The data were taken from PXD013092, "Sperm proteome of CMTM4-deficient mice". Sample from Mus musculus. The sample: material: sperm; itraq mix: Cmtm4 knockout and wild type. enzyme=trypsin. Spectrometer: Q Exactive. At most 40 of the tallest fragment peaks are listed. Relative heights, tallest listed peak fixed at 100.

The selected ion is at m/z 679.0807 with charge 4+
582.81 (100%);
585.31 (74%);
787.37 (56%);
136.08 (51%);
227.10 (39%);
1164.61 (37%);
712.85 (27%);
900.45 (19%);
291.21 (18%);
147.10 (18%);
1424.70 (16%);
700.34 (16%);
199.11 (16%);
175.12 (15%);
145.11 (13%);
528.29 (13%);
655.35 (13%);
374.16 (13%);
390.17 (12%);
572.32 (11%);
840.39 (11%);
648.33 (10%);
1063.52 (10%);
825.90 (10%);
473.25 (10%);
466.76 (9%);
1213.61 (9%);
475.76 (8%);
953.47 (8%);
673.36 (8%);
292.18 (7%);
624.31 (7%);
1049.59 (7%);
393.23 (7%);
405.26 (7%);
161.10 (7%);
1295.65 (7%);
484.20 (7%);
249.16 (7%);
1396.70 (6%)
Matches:
#1 [iTRAQ4plex]-RLQYGTSVDMEPEYISDGPQQR (99%)
Monoisotopic mass: 2712.2935 Da | Error: +0.1 ppm | Share of listed intensity explained: 77% | Protein: Cytosolic 5'-nucleotidase 1B (Nt5c1b, Q91YE9) | Residues: 208-229 | Stretches of unproven order: R1-S7, P12-E13, P19-Q21
Ions assigned: 175.12 y1; 528.29 y4; 585.31 y5; 700.34 y6; 787.37 y7; 900.45 y8; 1063.52 y9; 475.76 b7++; 1049.59 b8; 1164.61 b9; 582.81 b9++; 1295.65 b10; 648.33 b10++; 1424.70 b11; 712.85 b11++; 825.90 b13++; 466.76 b7-H2O++; 1396.70 a11; 199.11 internal EP-CO; 227.10 internal EP; 390.17 internal PEY; 136.08 Y immonium; 145.11 whole tag